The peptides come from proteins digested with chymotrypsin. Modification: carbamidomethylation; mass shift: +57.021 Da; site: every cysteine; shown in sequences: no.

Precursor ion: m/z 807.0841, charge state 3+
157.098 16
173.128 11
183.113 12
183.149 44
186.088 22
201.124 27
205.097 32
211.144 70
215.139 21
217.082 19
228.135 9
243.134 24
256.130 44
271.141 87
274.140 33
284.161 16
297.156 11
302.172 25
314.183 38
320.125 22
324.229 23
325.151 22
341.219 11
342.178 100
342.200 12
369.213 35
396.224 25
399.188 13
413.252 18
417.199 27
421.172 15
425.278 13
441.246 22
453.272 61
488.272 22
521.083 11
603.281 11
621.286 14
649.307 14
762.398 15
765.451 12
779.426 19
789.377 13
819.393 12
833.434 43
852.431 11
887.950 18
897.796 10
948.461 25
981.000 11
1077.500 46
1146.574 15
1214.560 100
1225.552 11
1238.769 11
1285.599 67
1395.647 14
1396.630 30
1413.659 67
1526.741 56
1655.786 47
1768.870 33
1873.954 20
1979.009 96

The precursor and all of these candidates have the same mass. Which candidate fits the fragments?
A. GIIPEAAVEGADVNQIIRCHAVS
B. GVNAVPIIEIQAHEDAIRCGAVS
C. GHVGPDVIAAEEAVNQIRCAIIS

GVNAVPIIEIQAHEDAIRCGAVS, choice B.

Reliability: firm
Labelled peaks: 649.307 [y6] | 762.398 [y7] | 833.434 [y8] | 948.461 [y9] | 1077.500 [y10] | 1214.560 [y11] | 1285.599 [y12] | 1413.659 [y13] | 1526.741 [y14] | 1655.786 [y15] | 1768.870 [y16] | 1979.009 [y18] | 157.098 [b2] | 271.141 [b3] | 342.178 [b4] | 441.246 [b5] | 1395.647 [y13-H2O] | 1396.630 [y13-NH3] | 819.393 [y15-H2O^2] | 981.000 [y18-H2O^2] | 325.151 [b4-NH3] | 314.183 [a4] | 413.252 [a5] | 183.149 [int PI-CO] | 186.088 [int NA] | 211.144 [int PI] | 215.139 [int IE-CO] | 228.135 [int GAV] | 243.134 [int IE] | 324.229 [int PII] | 453.272 [int PIIE]